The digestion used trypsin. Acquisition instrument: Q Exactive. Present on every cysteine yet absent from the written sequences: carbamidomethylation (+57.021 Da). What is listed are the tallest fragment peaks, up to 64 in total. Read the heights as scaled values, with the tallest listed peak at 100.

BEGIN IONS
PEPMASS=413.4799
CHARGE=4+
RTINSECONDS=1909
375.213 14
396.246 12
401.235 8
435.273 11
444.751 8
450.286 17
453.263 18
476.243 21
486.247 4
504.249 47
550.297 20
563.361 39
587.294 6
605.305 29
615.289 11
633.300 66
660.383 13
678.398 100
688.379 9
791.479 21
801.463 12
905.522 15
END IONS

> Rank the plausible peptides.
ARFEELNIDLFRK
Confidence: 99%

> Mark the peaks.
450.286 = y3 | 563.361 = y4 | 678.398 = y5 | 791.479 = y6 | 396.246 = y6^2+ | 905.522 = y7 | 453.263 = y7^2+ | 375.213 = b3 | 504.249 = b4 | 633.300 = b5 | 660.383 = y5-H2O | 444.751 = y7-NH3^2+ | 486.247 = b4-H2O | 615.289 = b5-H2O | 605.305 = a5